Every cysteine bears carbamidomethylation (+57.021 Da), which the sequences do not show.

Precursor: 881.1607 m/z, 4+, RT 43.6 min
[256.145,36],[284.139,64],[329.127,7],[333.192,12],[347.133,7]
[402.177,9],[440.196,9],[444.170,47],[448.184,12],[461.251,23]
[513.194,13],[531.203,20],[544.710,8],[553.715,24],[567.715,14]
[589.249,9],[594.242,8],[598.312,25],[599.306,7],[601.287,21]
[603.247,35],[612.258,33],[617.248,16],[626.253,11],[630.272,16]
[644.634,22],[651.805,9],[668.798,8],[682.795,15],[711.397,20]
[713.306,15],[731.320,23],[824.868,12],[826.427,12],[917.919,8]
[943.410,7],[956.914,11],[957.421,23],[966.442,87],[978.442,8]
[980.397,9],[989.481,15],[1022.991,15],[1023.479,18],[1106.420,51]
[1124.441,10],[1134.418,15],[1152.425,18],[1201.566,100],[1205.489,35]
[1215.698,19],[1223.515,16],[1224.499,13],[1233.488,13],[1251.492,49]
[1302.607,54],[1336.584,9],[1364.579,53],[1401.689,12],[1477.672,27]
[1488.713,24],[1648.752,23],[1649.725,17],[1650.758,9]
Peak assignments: y(2) +WK (333.192) | y(4) +GA (461.251) | y(5) +H (598.312) | y(6) +L (711.397) | y(7) +D (826.427) | y(8) +Y (989.481) | y(10) +PD (1201.566) | y(10)++ (601.287) | y(11) +T (1302.607) | y(11)++ (651.805) | y(12) +V (1401.689) | y(13) +S (1488.713) | y(14) +C (1648.752) | y(14)++ (824.868) | y(15)++ +W (917.919) | y(16)++ +P (966.442) | y(16)+++ (644.634) | y(17)++ +I (1022.991) | b(3) +TYH (402.177) | b(8) (980.397) | b(10) +GS(fo) (1152.425) | b(11) +V (1251.492) | b(11)++ (626.253) | b(12) +L (1364.579) | b(12)++ (682.795) | b(13) +L (1477.672) | y(16)-H2O++ (957.421) | b(10)-H2O (1134.418) | b(10)-H2O++ (567.715) | b(11)-H2O (1233.488) | b(11)-H2O++ (617.248) | a(10) (1124.441) | a(12) (1336.584) | PW-CO internal (256.145) | PW internal (284.139) | PWC internal (444.170) | CSVT internal (448.184) | PWCS internal (531.203) | PWCSV internal (630.272) | PWCSVT internal (731.320)
Match: TYHTCTTDGS(fo)VLLIPWCSVTPDYDLHGAWK [40%] / TYHT(fo)CTTDGSVLLIPWCSVTPDYDLHGAWK [15%] / TYHTCT(fo)TDGSVLLIPWCSVTPDYDLHGAWK [15%] / TYHTCTT(fo)DGSVLLIPWCSVTPDYDLHGAWK [15%]
Protein match: Fibronectin type-II domain-containing protein (LOC100070087, A0A3Q2HNU3) | Residues: 99-128 | Protein's organism: Equus caballus

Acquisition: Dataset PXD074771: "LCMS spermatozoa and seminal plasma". The sample was prepared from Equus caballus. Sample conditions: material: seminal plasma. The proteins underwent trypsin digestion. Fragmentation: HCD; instrument: Q Exactive HF.